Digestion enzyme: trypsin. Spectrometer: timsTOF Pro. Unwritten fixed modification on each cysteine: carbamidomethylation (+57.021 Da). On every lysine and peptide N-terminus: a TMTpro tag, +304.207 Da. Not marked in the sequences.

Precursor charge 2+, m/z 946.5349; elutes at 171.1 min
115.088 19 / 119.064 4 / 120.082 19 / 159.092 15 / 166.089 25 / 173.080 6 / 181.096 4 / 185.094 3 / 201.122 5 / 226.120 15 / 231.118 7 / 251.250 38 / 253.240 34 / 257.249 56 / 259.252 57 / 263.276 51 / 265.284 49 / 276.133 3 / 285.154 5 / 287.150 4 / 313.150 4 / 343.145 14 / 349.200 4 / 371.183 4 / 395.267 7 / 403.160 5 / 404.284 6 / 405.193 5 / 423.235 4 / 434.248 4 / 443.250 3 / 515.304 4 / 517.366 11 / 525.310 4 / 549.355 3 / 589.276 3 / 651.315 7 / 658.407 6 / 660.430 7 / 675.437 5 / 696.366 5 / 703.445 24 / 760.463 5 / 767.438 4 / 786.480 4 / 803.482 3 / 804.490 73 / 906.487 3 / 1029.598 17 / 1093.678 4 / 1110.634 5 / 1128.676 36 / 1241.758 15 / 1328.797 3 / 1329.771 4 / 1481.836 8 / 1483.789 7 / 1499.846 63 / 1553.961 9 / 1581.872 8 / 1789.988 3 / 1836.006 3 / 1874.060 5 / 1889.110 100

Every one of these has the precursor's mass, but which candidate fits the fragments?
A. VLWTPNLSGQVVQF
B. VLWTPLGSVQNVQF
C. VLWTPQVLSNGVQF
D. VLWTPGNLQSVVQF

C. b and y ion matches: 7 for A, 6 for B, 11 for C and 6 for D.

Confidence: 0.99
Fragment ions: b4 at 804.490 | b11 at 1499.846 | b7 at 1128.676 | y1 at 166.089 | b3 at 703.445 | imm(F) at 120.082 | b6 at 1029.598 | imm(W) at 159.092 | b8 at 1241.758 | b2 at 517.366 | b12-NH3 at 1581.872 | b11-H2O at 1481.836 | y6 at 651.315 | b1 at 404.284 | int(GVQ) at 285.154 | b4-H2O at 786.480 | y2-H2O at 276.133 | b9 at 1328.797